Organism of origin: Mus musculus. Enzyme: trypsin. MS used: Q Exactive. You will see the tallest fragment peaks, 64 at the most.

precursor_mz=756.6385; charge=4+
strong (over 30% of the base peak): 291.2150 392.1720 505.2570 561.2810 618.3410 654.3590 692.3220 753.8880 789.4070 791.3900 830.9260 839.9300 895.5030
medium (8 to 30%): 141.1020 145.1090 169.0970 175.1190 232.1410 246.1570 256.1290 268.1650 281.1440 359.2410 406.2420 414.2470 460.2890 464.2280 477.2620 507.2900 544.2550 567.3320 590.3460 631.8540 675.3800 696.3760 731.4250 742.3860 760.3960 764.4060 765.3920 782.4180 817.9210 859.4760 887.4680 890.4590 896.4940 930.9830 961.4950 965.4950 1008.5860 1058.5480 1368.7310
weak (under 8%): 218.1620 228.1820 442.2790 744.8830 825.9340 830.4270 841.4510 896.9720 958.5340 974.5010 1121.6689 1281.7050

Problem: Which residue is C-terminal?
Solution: Arginine (R)

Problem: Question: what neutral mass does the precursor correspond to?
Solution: 3022.525 Da, calculated as (m/z − 1.00728) × 4.

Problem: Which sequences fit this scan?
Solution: (+144.10)-TITSQWK(+144.10)EEDATLSSPAVVMPTMGR
Estimated confidence: almost certain, 99%

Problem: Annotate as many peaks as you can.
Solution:
ion	m/z
y5	561.2810
b10 2+	753.8880
b12-H2O 2+	830.9260
y7	791.3900
y6	692.3220
b11 2+	789.4070
b12 2+	839.9300
int PA	169.0970
y8	890.4590
y10	1058.5480
int PAV	268.1650
b14-H2O 2+	930.9830
y9	961.4950
b1	246.1570
b9 2+	696.3760
y5-NH3	544.2550
cleaved tag	145.1090
y2	232.1410
int PA-CO	141.1020
b13-H2O 2+	887.4680
b5	675.3800
b8 2+	631.8540
y1	175.1190
b7 2+	567.3320
b2	359.2410
y4	464.2280
y5 2+	281.1440
int SPA	256.1290
b3	460.2890
b15-H2O 2+	974.5010
b3-H2O	442.2790
b10-H2O 2+	744.8830
a1	218.1620